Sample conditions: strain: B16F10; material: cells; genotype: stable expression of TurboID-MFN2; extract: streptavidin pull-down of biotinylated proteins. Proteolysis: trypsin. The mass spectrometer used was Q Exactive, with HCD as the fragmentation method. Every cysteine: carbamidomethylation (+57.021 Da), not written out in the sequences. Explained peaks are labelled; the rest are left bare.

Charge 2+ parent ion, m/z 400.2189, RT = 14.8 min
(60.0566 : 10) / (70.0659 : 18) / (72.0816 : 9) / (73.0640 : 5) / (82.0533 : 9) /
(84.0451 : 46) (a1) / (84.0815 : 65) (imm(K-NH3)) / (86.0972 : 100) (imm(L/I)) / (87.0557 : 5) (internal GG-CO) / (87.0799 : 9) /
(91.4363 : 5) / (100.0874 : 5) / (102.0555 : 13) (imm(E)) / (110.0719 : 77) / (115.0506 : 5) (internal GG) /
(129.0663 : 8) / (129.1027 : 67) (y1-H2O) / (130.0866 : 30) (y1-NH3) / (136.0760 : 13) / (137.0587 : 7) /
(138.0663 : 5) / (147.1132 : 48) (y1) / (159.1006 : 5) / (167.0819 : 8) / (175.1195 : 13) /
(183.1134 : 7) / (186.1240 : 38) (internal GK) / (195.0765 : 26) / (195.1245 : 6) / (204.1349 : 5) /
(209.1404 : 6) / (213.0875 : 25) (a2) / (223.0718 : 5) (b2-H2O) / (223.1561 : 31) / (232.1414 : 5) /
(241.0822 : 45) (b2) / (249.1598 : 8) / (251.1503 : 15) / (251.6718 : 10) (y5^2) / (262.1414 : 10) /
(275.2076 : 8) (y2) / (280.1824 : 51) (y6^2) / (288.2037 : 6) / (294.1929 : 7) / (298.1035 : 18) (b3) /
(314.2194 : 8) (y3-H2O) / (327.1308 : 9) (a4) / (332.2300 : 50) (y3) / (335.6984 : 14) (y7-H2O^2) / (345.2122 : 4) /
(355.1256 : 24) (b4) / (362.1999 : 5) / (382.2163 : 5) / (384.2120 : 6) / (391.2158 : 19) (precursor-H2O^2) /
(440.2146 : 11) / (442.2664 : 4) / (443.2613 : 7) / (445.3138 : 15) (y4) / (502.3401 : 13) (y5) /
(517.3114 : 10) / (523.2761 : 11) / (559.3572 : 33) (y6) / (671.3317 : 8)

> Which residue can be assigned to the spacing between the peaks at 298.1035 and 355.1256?
The match is glycine (G): gap 57.0221, residue mass 57.0215.

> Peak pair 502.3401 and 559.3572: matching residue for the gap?
The residue matching the gap of 57.0171 is glycine (G), residue mass 57.0215.

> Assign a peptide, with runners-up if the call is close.
(pyro)-QEGGLGKK (high, 99%)

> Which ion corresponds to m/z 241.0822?
That's b2 at m/z 241.0822, in other words the first 2 residues (QE), charge 1+.